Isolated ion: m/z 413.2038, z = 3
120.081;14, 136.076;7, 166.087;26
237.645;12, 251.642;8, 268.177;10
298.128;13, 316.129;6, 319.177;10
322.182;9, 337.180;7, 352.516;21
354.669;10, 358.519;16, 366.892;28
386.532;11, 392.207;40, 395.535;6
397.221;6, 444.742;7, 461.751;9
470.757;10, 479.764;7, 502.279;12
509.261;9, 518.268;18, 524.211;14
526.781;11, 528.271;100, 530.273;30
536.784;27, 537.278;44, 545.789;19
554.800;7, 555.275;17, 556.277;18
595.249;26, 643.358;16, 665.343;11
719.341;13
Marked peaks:
  120.081 F immonium
  166.087 y1+
  298.128 b5++
  322.182 y5++
  354.669 b6++
  524.211 b4+
  530.273 y4+
  595.249 b5+
  643.358 y5+
Assignment: HEQEAILHNF
Confidence: probable, 90%
Modified residues: none
Formula: C55H80N16O17
Precursor mass error: +0.7 ppm
Matched intensity: 23%
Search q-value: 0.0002
Species: Homo sapiens
Neutral mass: 1236.590 Da

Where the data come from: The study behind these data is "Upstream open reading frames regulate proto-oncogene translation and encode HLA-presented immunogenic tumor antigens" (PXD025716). Organism(s): Homo sapiens. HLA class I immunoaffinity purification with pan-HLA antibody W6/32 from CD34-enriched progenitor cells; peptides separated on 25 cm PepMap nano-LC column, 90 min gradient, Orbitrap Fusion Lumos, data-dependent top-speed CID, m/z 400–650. Recorded for this sample: material: CD34-enriched hematopoietic progenitor cells from mobilized blood; clinical group: benign (no hematological malignancy); extract: HLA class I peptides (W6/32 immunoaffinity); method: nano-LC-MS/MS, Orbitrap Fusion Lumos, CID, positive. Sample preparation did not include digestion with a protease. Fragment ions were generated by CID.